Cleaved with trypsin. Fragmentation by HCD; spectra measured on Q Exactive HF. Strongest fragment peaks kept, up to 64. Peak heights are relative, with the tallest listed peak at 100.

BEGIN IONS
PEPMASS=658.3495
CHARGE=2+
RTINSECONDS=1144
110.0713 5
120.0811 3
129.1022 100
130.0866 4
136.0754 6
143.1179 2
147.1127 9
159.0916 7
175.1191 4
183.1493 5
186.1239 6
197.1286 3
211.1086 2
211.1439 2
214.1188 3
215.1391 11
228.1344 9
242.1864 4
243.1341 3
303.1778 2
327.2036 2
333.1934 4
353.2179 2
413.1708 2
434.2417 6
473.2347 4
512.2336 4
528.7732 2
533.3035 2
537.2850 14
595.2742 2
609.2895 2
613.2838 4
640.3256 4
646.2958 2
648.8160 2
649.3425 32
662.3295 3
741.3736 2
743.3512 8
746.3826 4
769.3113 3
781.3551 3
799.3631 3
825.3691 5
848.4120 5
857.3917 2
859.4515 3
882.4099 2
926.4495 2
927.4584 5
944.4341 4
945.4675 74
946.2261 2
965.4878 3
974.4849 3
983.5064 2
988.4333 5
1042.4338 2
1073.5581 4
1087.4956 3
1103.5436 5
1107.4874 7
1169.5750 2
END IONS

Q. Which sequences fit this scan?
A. ELKPGEEVTWK
ID confidence: 0.99
Runners-up: none in contention

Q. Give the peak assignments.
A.
m/z 129.1022: y1-H2O
m/z 945.4675: y8
m/z 649.3425: parent-H2O^2+
m/z 537.2850: y9^2+
m/z 215.1391: a2
m/z 147.1127: y1
m/z 159.0916: W immonium
m/z 434.2417: y3
m/z 927.4584: y8-H2O
m/z 848.4120: y7
m/z 1073.5581: y9
m/z 333.1934: y2
m/z 613.2838: int. PGEEVT
m/z 512.2336: int. PGEEV
m/z 473.2347: y8^2+
m/z 130.0866: y1-NH3
m/z 242.1864: int. LK
m/z 243.1341: b2
m/z 965.4878: b9-H2O
m/z 353.2179: b3-H2O
m/z 533.3035: y4
m/z 983.5064: b9
m/z 528.7732: y9-NH3^2+
m/z 1169.5750: b10